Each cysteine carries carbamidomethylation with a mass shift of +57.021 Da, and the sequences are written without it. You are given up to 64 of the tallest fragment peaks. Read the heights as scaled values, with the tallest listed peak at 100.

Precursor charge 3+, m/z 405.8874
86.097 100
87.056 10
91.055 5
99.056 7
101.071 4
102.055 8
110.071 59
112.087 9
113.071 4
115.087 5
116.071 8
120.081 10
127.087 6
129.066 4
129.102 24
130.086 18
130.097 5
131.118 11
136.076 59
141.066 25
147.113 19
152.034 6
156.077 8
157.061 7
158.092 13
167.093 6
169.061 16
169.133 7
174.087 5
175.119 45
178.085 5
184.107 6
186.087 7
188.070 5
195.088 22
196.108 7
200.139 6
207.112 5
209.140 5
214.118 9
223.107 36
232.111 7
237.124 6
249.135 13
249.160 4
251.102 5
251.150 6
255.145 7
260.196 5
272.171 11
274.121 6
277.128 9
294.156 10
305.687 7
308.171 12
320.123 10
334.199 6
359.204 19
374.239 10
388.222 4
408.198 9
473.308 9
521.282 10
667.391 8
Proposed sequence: ANSYLGHVNIK
Match probability: 99%
Mods: none; Monoisotopic mass: 1214.6408 Da; Error: -0.3 ppm; Share of listed intensity explained: 58%; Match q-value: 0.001; Species: Vicugna pacos; Residues whose order the peaks leave open: A1-N2, S3-L5
Matched peaks: 147.113 = y1 | 260.196 = y2 | 374.239 = y3 | 473.308 = y4 | 305.687 = y5²⁺ | 667.391 = y6 | 334.199 = y6²⁺ | 186.087 = b2 | 129.102 = y1-H2O | 130.086 = y1-NH3 | 169.061 = b2-NH3 | 158.092 = a2 | 167.093 = int GH-CO | 195.088 = int GH | 214.118 = int VN | 223.107 = int SY-CO | 251.102 = int SY | 294.156 = int GHV | 308.171 = int LGH | 408.198 = int GHVN | 86.097 = imm(L/I) | 87.056 = imm(N) | 110.071 = imm(H) | 136.076 = imm(Y)

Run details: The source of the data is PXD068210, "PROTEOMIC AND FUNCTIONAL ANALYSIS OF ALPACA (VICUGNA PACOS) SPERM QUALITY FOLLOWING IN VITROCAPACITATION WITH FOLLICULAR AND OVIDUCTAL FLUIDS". The origin of the sample is Vicugna pacos. Conditions of this sample: material: follicular fluid; time: preovulatory (7-9 mm follicles). Digested with trypsin. Recorded with HCD fragmentation (instrument: Q Exactive).